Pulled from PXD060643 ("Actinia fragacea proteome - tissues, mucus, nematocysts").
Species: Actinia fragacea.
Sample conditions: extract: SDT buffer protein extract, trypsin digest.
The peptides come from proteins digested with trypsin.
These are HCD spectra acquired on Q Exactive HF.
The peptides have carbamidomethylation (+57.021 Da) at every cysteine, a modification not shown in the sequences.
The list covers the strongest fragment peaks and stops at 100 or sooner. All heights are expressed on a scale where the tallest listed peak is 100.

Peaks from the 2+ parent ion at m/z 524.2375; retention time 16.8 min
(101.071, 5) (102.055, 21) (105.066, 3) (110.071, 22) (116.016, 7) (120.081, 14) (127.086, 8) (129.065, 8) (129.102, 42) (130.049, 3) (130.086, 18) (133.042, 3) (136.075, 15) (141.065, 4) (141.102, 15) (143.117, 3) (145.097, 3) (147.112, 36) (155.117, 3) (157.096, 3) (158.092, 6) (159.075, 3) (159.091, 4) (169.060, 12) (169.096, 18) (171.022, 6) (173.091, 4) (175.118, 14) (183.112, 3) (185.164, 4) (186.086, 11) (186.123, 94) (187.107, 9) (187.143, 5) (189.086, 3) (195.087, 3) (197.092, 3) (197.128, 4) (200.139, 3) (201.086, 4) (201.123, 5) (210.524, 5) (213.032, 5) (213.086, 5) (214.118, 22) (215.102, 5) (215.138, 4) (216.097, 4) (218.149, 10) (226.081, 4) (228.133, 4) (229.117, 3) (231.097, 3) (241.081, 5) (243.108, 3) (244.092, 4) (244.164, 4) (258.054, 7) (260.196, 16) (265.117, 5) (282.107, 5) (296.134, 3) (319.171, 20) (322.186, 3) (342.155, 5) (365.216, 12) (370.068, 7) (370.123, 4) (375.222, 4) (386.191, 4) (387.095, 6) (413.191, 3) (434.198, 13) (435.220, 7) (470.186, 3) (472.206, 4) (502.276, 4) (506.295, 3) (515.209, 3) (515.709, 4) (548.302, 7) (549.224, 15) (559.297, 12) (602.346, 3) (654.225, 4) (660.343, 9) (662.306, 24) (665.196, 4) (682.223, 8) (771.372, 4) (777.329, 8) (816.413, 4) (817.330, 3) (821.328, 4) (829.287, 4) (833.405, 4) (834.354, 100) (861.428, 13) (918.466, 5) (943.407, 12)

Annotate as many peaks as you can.
175.118	y1
319.171	y3
434.198	y4
549.224	y5
662.306	y6
777.329	y7
834.354	y8
214.118	b2
158.092	y1-NH3
817.330	y8-NH3
197.092	b2-NH3
186.123	a2

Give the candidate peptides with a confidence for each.
NVGDIDDSGR - 0.99

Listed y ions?
y1, y3, y4, y5, y6, y7 and y8.

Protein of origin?
40S ribosomal protein S21 (LOC116293629, A0A6P8HPF4, Actinia tenebrosa), residues 35 to 44.